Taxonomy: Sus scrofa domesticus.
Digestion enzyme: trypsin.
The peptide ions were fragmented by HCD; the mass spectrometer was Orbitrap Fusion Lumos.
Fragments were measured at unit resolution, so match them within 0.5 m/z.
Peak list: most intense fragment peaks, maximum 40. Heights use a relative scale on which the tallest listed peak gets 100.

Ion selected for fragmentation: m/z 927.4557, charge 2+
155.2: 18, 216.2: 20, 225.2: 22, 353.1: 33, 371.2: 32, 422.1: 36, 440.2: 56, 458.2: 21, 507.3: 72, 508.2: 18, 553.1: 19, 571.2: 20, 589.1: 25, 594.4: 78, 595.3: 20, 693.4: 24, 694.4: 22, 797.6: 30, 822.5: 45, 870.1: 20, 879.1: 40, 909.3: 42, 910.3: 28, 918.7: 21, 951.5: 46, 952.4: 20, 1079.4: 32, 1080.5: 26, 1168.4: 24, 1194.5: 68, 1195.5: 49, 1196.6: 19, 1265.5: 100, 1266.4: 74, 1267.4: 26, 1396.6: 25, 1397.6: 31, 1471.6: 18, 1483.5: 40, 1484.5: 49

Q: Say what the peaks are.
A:
155.2,y1
507.3,y5
594.4,y6
693.4,y7
822.5,y8
951.5,y9
1079.4,y10
1194.5,y11
1265.5,y12
1396.6,y13
1483.5,y14
371.2,b3
458.2,b4
589.1,b5
797.6,y15-H2O++
225.2,b2-H2O
353.1,b3-H2O
440.2,b4-H2O
571.2,b5-H2O
918.7,precursor-H2O++
508.2,y5 13C
595.3,y6 13C
952.4,y9 13C
1080.5,y10 13C
1195.5,y11 13C
1266.4,y12 13C

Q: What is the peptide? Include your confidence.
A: ELQSMADQEEVSPAAIK(+8) (99%)